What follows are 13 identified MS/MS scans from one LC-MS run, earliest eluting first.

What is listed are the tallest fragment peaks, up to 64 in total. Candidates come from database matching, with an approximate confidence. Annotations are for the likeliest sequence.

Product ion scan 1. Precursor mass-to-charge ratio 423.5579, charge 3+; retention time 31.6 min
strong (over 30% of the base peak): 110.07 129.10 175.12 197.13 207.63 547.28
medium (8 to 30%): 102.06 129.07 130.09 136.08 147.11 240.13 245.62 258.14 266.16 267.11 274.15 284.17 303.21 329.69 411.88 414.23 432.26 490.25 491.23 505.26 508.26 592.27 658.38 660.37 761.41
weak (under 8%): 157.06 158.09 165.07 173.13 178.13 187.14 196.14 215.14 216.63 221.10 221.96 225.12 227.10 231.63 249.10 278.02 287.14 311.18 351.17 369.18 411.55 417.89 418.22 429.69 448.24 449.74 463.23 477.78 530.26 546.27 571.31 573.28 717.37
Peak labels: {"immonium E": 102.06, "immonium H": 110.07, "y1-17": 158.09, "y1": 175.12, "TL-28 internal": 187.14, "TL-18 internal": 197.13, "y3-18^2": 207.63, "TL internal": 215.14, "y3^2": 216.63, "b2-17": 225.12, "EK-18 internal": 240.13, "b4-18^2": 245.62, "EH-18 internal": 249.10, "EK internal": 258.14, "EH internal": 267.11, "y4^2": 274.15, "y2": 303.21, "y3": 432.26, "y7^2": 449.74, "b4-18": 490.25, "b4-17": 491.23, "y8-18^2": 505.26, "y4-17": 530.26, "y4": 547.28, "b5-17": 592.27, "y5": 660.37, "y6": 761.41}
Best match: QIEHTLN(deam)EKR, probability 99%
Chemical formula: C53H89N17O19 | Observed mass: 1267.652 Da

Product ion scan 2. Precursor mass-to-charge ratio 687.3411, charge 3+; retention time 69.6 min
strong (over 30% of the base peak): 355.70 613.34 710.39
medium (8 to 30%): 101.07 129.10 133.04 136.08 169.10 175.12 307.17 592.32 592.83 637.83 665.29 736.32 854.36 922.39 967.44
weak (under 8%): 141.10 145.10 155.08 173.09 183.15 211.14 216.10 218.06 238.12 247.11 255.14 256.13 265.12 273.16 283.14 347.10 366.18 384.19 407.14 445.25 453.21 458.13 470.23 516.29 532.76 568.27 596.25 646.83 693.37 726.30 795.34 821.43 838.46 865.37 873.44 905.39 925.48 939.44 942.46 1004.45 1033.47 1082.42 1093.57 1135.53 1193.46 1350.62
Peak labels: {"immonium Q": 101.07, "immonium C(cam)": 133.04, "PA-28 internal": 141.10, "a2": 145.10, "b2-18": 155.08, "PA internal": 169.10, "b2": 173.09, "y1": 175.12, "LP-28 internal": 183.15, "LP internal": 211.14, "SQ internal": 216.10, "C(cam)G internal": 218.06, "PAS-18 internal": 238.12, "PAS internal": 256.13, "a3": 273.16, "b3-18": 283.14, "y6^2": 307.17, "y7^2": 355.70, "PASQ internal": 384.19, "y4": 445.25, "y5": 516.29, "b11^2": 568.27, "y6": 613.34, "y7-17": 693.37, "y7": 710.39, "b7": 726.30, "y8-17": 821.43, "y8": 838.46, "b8": 854.36, "y9": 925.48, "a9": 939.44, "b9": 967.44, "y11": 1093.57, "b11": 1135.53, "b13": 1350.62}
Best match: ATQAC(cam)GHQLPASQPPAAQAR, probability 99%
Chemical formula: C85H138N30O28S | Organism: Homo sapiens | Observed mass: 2059.001 Da

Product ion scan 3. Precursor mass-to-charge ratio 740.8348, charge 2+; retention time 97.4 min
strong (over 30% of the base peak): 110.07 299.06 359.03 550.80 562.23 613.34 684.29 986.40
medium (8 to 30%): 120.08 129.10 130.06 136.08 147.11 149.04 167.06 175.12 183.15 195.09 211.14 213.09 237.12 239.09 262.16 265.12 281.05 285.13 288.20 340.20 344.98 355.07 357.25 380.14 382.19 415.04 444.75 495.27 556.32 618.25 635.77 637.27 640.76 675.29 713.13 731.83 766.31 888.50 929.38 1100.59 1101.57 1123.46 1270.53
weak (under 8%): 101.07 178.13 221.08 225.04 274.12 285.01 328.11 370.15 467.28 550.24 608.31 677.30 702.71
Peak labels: {"immonium H": 110.07, "immonium F": 120.08, "immonium Y": 136.08, "y1": 175.12, "a2": 183.15, "HG internal": 195.09, "b2": 211.14, "FH internal": 285.13, "b3-18": 340.20, "YES internal": 380.14, "PFH internal": 382.19, "a4": 467.28, "b4": 495.27, "y5": 550.24, "y10^2": 562.23, "y11^2": 635.77, "y6": 637.27, "y12-18^2": 675.29, "y12^2": 684.29, "prec-18^2": 731.83, "y7": 766.31, "y8": 929.38, "y9": 986.40, "y10": 1123.46, "y11": 1270.53}
Best match: LPFHGYESAC(cam)SGR, probability 99%
Chemical formula: C64H93N19O20S | Organism: Homo sapiens | Observed mass: 1479.655 Da

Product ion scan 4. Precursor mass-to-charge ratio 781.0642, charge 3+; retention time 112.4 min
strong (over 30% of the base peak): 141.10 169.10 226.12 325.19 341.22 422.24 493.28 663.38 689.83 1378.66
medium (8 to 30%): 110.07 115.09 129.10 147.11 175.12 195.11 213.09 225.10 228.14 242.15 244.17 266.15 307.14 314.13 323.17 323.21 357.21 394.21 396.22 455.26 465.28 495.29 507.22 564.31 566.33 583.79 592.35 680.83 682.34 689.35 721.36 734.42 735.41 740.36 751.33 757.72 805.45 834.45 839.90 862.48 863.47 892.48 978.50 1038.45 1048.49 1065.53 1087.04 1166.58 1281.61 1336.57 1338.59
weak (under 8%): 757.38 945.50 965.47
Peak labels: {"immonium H": 110.07, "y1-18": 129.10, "a2": 141.10, "y1": 147.11, "b2": 169.10, "PP internal": 195.11, "PN(deam) internal": 213.09, "PQ internal": 226.12, "y4^2": 228.14, "AVA internal": 242.15, "y2": 244.17, "b3": 266.15, "TPN(deam) internal": 314.13, "PPQ internal": 323.17, "y3-18": 323.21, "PQV internal": 325.19, "y3": 341.22, "b4": 394.21, "PQVA internal": 396.22, "PPQV internal": 422.24, "y4": 455.26, "a5": 465.28, "b5": 493.28, "PQVAV internal": 495.29, "b6": 564.31, "y11^2": 583.79, "PPQVAV internal": 592.35, "b7": 663.38, "y13-18^2": 680.83, "y13^2": 689.83, "y6": 721.36, "b8": 734.42, "y14^2": 740.36, "y23^3": 757.38, "y23^3+i": 757.72, "b9": 805.45, "y7": 834.45, "y17^2": 839.90, "b10": 862.48, "y9": 978.50, "y10": 1065.53, "y22^2": 1087.04, "y11": 1166.58, "y12": 1281.61, "y13": 1378.66}
Best match: APPQVAVAAGTPN(deam)TSGSIHENPPK, probability 95%
Chemical formula: C101H161N29O35 | Organism: Homo sapiens | Observed mass: 2340.171 Da

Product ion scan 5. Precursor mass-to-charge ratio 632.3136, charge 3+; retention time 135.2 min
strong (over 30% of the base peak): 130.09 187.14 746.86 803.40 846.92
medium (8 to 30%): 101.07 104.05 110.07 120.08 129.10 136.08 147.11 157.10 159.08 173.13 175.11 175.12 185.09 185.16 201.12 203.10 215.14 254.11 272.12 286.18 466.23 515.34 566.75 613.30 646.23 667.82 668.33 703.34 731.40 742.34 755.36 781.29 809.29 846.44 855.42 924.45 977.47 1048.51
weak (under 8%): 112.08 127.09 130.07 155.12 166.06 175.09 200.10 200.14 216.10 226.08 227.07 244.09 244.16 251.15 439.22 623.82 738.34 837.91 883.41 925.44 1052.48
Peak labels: {"immonium Q": 101.07, "immonium F": 120.08, "a2": 175.11, "y1": 175.12, "b2-18": 185.09, "b2": 203.10, "SAG internal": 216.10, "b3-18": 272.12, "y4": 515.34, "y11^2": 667.82, "y11^2+i": 668.33, "y12^2": 703.34, "y13-17^2": 738.34, "y13^2": 746.86, "y14^2": 803.40, "y15-18^2": 837.91, "y15^2": 846.92}
Best match: TTSISAGNEEFQDAIRR, probability 90%
Chemical formula: C78H127N25O30 | Organism: Homo sapiens | Observed mass: 1893.919 Da

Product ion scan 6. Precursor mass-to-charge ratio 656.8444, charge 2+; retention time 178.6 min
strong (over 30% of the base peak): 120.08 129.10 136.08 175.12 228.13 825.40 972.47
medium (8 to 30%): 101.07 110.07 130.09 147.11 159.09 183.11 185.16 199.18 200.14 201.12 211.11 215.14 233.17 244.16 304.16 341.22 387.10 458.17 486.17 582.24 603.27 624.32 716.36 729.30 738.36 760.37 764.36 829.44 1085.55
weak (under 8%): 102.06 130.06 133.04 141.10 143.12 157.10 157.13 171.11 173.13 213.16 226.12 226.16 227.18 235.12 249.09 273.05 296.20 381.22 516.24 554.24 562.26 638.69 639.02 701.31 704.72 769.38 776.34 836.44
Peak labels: {"immonium H": 110.07, "immonium F": 120.08, "y1-18": 129.10, "y1-17": 130.09, "y1": 147.11, "immonium W": 159.09, "a2": 200.14, "b2-17": 211.11, "y2-18": 226.16, "b2": 228.13, "HP internal": 235.12, "y2": 244.16, "b3": 341.22, "y3": 381.22, "y5": 624.32, "y6": 738.36, "y7": 825.40, "y8": 972.47, "y9": 1085.55}
Best match: LNIFSNWGHPK, probability 99%
Chemical formula: C62H89N17O15 | Organism: Homo sapiens | Observed mass: 1311.674 Da

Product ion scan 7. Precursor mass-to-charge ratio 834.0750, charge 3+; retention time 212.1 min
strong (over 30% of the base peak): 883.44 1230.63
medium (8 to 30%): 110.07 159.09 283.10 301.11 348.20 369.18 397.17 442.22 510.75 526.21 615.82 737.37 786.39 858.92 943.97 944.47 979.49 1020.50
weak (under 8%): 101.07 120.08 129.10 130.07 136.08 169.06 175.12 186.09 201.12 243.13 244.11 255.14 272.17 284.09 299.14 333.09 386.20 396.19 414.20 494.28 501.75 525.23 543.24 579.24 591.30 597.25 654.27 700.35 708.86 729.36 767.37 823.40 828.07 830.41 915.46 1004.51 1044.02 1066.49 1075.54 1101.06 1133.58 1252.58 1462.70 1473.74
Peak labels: {"a1": 101.07, "immonium H": 110.07, "immonium W": 159.09, "b2-17": 169.06, "y1": 175.12, "b2": 186.09, "LE internal": 243.13, "GW internal": 244.11, "y2-17": 255.14, "y2": 272.17, "b3-18": 283.10, "b3-17": 284.09, "b3": 301.11, "PLH internal": 348.20, "a4": 386.20, "b4-18": 396.19, "b4-17": 397.17, "b4": 414.20, "y9^2": 442.22, "y10-18^2": 501.75, "y10^2": 510.75, "b5-18": 525.23, "b5-17": 526.21, "b5": 543.24, "b6-17": 597.25, "y12^2": 615.82, "b7-17": 654.27, "y13-17^2": 700.35, "y13^2": 708.86, "y7": 729.36, "y14^2": 737.37, "y8": 786.39, "b9-18": 823.40, "prec-18^3": 828.07, "y15^2": 830.41, "y16^2": 858.92, "y9": 883.44, "y17^2": 915.46, "y18^2": 943.97, "y18^2+i": 944.47, "y19^2": 979.49, "y10": 1020.50, "y20^2": 1044.02, "b11-18": 1066.49, "y11": 1133.58, "y12": 1230.63, "b12-18": 1252.58, "b14-18": 1462.70, "y14": 1473.74}
Best match: QGDLEAGLGWGWPLHPGSNQGAPR, probability 99%
Chemical formula: C111H162N34O33 | Organism: Homo sapiens | Observed mass: 2499.203 Da

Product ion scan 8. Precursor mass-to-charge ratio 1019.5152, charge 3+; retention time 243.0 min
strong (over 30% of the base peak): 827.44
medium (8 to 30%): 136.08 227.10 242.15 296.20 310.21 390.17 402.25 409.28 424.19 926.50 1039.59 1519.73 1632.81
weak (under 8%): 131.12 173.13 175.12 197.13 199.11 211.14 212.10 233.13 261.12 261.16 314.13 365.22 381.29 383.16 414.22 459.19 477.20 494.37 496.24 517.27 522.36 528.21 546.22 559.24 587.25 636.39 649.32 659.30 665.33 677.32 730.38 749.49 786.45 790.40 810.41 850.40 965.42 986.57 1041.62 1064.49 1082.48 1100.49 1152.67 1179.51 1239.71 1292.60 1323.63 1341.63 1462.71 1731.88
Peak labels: {"immonium Y": 136.08, "y1": 175.12, "VP internal": 197.13, "PT internal": 199.11, "IP internal": 211.14, "PN internal": 212.10, "PE internal": 227.10, "PY-28 internal": 233.13, "b2": 242.15, "PY internal": 261.12, "LVP internal": 310.21, "PTD internal": 314.13, "PEY internal": 390.17, "y3": 402.25, "y7^2": 414.22, "PYY internal": 424.19, "YPTD internal": 477.20, "y4": 517.27, "PYYY internal": 587.25, "b5": 665.33, "PEYSSI internal": 677.32, "y6": 730.38, "y7-17": 810.41, "y7": 827.44, "y8": 926.50, "y9": 1039.59, "y10": 1152.67, "y11": 1239.71, "b11-18": 1323.63, "b11": 1341.63}
Best match: LQPYYYPTDSIPEYSSILVPNVDNIR, probability 90%
Chemical formula: C141H210N32O44 | Organism: Homo sapiens | Observed mass: 3055.524 Da

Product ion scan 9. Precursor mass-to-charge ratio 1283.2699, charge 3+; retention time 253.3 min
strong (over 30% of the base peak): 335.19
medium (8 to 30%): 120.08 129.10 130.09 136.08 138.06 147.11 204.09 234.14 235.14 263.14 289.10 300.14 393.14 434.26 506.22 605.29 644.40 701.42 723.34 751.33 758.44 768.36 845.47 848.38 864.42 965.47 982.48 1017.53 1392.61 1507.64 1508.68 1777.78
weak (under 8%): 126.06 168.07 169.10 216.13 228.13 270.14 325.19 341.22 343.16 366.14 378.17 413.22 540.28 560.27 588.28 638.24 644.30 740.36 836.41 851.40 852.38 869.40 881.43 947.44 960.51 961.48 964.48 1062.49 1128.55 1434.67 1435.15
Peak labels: {"immonium F": 120.08, "y1-18": 129.10, "y1-17": 130.09, "immonium Y": 136.08, "y1": 147.11, "PA internal": 169.10, "y2-18": 216.13, "NL internal": 228.13, "y2": 234.14, "a2": 235.14, "b2": 263.14, "TPA internal": 270.14, "C(cam)Q internal": 289.10, "PAM internal": 300.14, "GGPL internal": 325.19, "y3": 335.19, "NLI internal": 341.22, "DNL internal": 343.16, "VYD internal": 378.17, "YDN internal": 393.14, "PAMI internal": 413.22, "y4": 434.26, "YDNL internal": 506.22, "b5-17": 638.24, "y13-18^2": 644.30, "y6": 644.40, "y7": 701.42, "a6": 740.36, "b6-17": 751.33, "y8": 758.44, "b6": 768.36, "y9": 845.47, "y17-17^2": 852.38, "b7-17": 864.42, "b7": 881.43, "y10": 960.51, "b8-18": 964.48, "b8-17": 965.47, "b8": 982.48, "y11": 1017.53, "y12-17": 1128.55, "y14": 1392.61, "y15": 1507.64, "y18": 1777.78}
Best match: YVYDNLITPAMIC(cam)AGFLQGNVDSC(cam)QGDSGGPLVTSK, probability 90%
Chemical formula: C166H259N43O56S3 | Organism: Homo sapiens | Observed mass: 3846.788 Da

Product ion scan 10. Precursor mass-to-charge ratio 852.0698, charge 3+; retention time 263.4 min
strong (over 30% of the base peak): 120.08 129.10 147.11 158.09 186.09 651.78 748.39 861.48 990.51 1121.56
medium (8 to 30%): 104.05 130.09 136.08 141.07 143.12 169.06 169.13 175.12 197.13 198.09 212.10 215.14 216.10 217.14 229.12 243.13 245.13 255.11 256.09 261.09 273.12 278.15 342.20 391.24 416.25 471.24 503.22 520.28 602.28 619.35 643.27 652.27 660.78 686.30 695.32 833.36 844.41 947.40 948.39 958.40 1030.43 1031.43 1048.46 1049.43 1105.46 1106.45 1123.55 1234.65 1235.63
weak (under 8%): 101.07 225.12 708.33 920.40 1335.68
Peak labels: {"immonium M": 104.05, "immonium F": 120.08, "y1-18": 129.10, "y1-17": 130.09, "y1": 147.11, "a2": 158.09, "b2-17": 169.06, "b2": 186.09, "TL-18 internal": 197.13, "NT-18 internal": 198.09, "PN internal": 212.10, "TL internal": 215.14, "NT internal": 216.10, "LM-28 internal": 217.14, "EL-18 internal": 225.12, "EV internal": 229.12, "EL internal": 243.13, "LM internal": 245.13, "b3-18": 255.11, "b3-17": 256.09, "ME internal": 261.09, "b3": 273.12, "y2": 278.15, "LEV internal": 342.20, "y3": 391.24, "ELEV internal": 471.24, "MELE internal": 503.22, "y4": 520.28, "y5": 619.35, "b12-18^2": 651.78, "b12-17^2": 652.27, "b12^2": 660.78, "PNKDC(cam)A internal": 686.30, "b13-18^2": 708.33, "y6": 748.39, "y7": 861.48, "b9": 958.40, "y8": 990.51, "b10": 1105.46, "y9": 1121.56, "y10": 1234.65, "y11": 1335.68}
Best match: NASPNKDC(cam)AFNTLMELEVELMK, probability 99%
Chemical formula: C108H176N28O37S3 | Organism: Homo sapiens | Observed mass: 2553.188 Da

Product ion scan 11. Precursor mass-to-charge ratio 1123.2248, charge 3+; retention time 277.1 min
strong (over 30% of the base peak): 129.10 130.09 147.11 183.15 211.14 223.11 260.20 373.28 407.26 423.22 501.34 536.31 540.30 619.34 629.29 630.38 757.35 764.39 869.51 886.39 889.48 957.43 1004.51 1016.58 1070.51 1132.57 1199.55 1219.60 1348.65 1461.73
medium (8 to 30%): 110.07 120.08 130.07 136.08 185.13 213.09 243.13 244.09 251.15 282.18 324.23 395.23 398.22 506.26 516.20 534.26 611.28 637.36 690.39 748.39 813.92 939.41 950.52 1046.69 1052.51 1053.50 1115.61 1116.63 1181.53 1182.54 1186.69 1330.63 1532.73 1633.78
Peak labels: {"y1-18": 129.10, "y1-17": 130.09, "y1": 147.11, "PL-28 internal": 183.15, "AL internal": 185.13, "PL internal": 211.14, "PD internal": 213.09, "LE internal": 243.13, "b2": 244.09, "y2": 260.20, "PLL internal": 324.23, "y3": 373.28, "PDPL internal": 423.22, "y4": 501.34, "b5": 516.20, "b6-18": 611.28, "b6": 629.29, "y5": 630.38, "b7": 757.35, "b8": 886.39, "y7": 889.48, "b9-18": 939.41, "b9": 957.43, "y8": 1004.51, "b10-18": 1052.51, "b10": 1070.51, "y9": 1132.57, "b11-18": 1181.53, "b11-18+i": 1182.54, "b11": 1199.55, "y10": 1219.60, "y11-18": 1330.63, "y11": 1348.65, "y12": 1461.73}
Best match: DQGSQLQEALEPDPLLTALESQDC(cam)VEQLLK, probability 99%
Chemical formula: C143H235N37O54S | Organism: Homo sapiens | Observed mass: 3366.653 Da

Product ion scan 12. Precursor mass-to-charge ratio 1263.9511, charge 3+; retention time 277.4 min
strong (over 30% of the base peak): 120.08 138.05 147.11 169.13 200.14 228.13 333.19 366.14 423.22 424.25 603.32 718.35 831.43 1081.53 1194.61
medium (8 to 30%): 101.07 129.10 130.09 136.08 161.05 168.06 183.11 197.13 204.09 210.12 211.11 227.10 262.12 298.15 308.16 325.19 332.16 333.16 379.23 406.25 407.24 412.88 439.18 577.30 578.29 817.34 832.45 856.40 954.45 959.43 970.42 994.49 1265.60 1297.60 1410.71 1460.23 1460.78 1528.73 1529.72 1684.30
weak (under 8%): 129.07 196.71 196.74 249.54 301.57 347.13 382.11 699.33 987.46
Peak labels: {"a1": 101.07, "immonium F": 120.08, "y1-18": 129.10, "y1-17": 130.09, "immonium Y": 136.08, "y1": 147.11, "VP-28 internal": 169.13, "VP internal": 197.13, "a2": 200.14, "b2-18": 210.12, "b2-17": 211.11, "PE internal": 227.10, "b2": 228.13, "NF internal": 262.12, "b3-17": 308.16, "b3": 325.19, "y2": 333.19, "b4-18": 406.25, "PVPE internal": 423.22, "b4": 424.25, "PEPD internal": 439.18, "y5": 603.32, "y6": 718.35, "y7": 831.43, "y8": 994.49, "y9": 1081.53, "y10": 1194.61, "b12": 1297.60, "b13": 1410.71, "y13": 1528.73}
Best match: QVPVPEPDTYNGIFTTLNFQGNYISYLDGNVWK, probability 90%
Chemical formula: C176H253N41O53 | Organism: Homo sapiens | Observed mass: 3788.831 Da

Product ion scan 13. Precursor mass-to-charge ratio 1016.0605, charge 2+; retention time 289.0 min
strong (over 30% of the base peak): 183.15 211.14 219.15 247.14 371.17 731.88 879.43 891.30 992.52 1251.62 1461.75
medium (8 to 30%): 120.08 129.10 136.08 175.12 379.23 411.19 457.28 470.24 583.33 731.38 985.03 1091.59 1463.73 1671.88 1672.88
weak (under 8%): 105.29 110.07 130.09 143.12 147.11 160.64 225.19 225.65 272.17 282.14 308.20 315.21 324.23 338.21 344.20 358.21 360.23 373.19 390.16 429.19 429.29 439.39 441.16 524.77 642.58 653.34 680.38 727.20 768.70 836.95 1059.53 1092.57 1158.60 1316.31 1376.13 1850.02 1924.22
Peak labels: {"immonium F": 120.08, "immonium Y": 136.08, "y1": 175.12, "LP-28 internal": 183.15, "LP internal": 211.14, "a2": 219.15, "b2": 247.14, "y2": 272.17, "PLP internal": 308.20, "LPL internal": 324.23, "b3": 360.23, "PIC(cam) internal": 371.17, "PEY internal": 390.16, "a4": 429.29, "b4": 457.28, "PIC(cam)V internal": 470.24, "PIC(cam)VI internal": 583.33, "y5": 653.34, "PLPIC(cam)V internal": 680.38, "y12^2": 731.38, "y12^2+i": 731.88, "y7": 879.43, "y8": 992.52, "y9": 1091.59, "y10": 1251.62, "y12": 1461.75, "y14": 1671.88}
Best match: FVLPLPIC(cam)VIPEYAFPR, probability 99%
Chemical formula: C100H151N21O22S | Organism: Homo sapiens | Observed mass: 2030.106 Da

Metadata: Taxonomy: Homo sapiens. Recorded for this sample: material: ejaculated spermatozoa. The digest was prepared with trypsin. Precursor fragmentation: HCD.